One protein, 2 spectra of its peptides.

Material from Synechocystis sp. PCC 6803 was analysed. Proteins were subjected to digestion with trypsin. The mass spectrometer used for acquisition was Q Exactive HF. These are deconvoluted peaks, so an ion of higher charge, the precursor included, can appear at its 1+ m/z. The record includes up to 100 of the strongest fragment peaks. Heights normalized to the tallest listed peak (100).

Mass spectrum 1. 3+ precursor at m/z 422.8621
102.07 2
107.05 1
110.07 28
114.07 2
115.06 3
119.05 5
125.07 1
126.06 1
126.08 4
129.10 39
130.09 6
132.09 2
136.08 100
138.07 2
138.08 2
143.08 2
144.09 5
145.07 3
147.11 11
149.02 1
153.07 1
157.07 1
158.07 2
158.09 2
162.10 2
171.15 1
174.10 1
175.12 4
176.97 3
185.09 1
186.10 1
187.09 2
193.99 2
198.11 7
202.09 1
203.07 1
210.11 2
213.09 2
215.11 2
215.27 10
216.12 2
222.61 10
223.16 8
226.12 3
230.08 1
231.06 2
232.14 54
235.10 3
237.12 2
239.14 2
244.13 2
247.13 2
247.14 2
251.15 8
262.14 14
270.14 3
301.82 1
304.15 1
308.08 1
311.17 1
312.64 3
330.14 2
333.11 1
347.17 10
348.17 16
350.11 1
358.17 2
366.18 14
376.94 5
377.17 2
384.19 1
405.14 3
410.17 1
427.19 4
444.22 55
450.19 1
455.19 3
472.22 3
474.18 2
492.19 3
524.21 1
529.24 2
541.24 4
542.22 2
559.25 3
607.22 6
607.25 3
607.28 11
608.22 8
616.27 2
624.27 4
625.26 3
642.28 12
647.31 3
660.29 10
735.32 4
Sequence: KNDNSTYPDGR
How sure: confident, 99%
Peaks accounted for: immonium Y (136.08), y4 (444.22), y2 (232.14), b6-H2O (642.28), y5 (607.28), b6 (660.29), y3 (347.17), y4^2 (222.61), b5-H2O (541.24), y1 (175.12), y4-NH3 (427.19), b4-NH3 (455.19), b5 (559.25), b4 (472.22), b2-NH3 (226.12), b3 (358.17), y3-NH3 (330.14), y2-NH3 (215.11), y1-NH3 (158.09), b5-NH3 (542.22), PD internal (213.09), ND internal (230.08), y5^2 (304.15), PD-CO internal (185.09)

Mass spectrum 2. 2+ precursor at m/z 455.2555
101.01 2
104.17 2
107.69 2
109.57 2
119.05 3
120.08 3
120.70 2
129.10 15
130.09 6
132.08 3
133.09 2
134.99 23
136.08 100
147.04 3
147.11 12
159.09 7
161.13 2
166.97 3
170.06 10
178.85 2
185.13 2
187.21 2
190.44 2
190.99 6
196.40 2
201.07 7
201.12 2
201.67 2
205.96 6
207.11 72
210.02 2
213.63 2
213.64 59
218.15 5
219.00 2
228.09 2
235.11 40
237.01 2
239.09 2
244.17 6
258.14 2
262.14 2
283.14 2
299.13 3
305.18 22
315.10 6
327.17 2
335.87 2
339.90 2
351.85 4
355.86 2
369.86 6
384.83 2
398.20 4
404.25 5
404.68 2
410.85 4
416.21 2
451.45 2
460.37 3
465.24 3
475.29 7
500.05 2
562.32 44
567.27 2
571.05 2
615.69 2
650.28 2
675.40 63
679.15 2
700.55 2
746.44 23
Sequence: YAISAVSAK
How sure: confident, 99%
Peaks accounted for: immonium Y (136.08), a2 (207.11), y7 (675.40), y6 (562.32), b2 (235.11), y8 (746.44), y3 (305.18), y1-H2O (129.10), y1 (147.11), y5 (475.29), y1-NH3 (130.09), y4 (404.25), y2 (218.15), SAV internal (258.14), y2-NH3 (201.12), AI internal (185.13)

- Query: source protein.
  Slr2018 protein (slr2018, P73238).

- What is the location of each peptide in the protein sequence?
  YAISAVSAK (165-173), KNDNSTYPDGR (256-266).

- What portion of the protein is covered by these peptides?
  A total of 20 of 799 residues (3%).